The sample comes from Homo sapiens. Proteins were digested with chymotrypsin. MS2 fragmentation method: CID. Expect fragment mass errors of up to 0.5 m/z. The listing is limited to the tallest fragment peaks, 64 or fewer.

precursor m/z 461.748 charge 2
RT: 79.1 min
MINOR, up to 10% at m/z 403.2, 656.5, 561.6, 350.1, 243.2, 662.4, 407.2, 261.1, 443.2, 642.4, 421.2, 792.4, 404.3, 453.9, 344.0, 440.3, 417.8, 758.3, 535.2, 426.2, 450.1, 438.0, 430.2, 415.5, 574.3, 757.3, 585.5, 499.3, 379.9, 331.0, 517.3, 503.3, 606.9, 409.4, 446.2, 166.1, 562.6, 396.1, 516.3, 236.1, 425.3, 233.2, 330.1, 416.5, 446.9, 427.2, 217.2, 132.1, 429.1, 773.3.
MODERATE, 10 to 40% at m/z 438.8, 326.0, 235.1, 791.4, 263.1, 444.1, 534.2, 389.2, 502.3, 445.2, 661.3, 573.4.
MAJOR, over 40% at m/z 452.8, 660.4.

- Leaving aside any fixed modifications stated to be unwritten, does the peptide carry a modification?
  No modification to report.

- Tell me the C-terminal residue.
  It is leucine or isoleucine (L/I).

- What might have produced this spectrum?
    DFSALKEL, probability 99%

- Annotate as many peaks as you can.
  precursor-H2O++ 452.8
y6 660.4
a2 235.1
b7 791.4
b2 263.1
b5 534.2
y3 389.2
y4 502.3
y6 isotope 661.3
y5 573.4
b4-H2O 403.2
b3 350.1
b6 662.4
y2 261.1
y6-H2O 642.4
b4 421.2
b7 isotope 792.4
b5 isotope 535.2
y5 isotope 574.3
y4 isotope 503.3
b5-H2O 516.3
y1 132.1
b7-H2O 773.3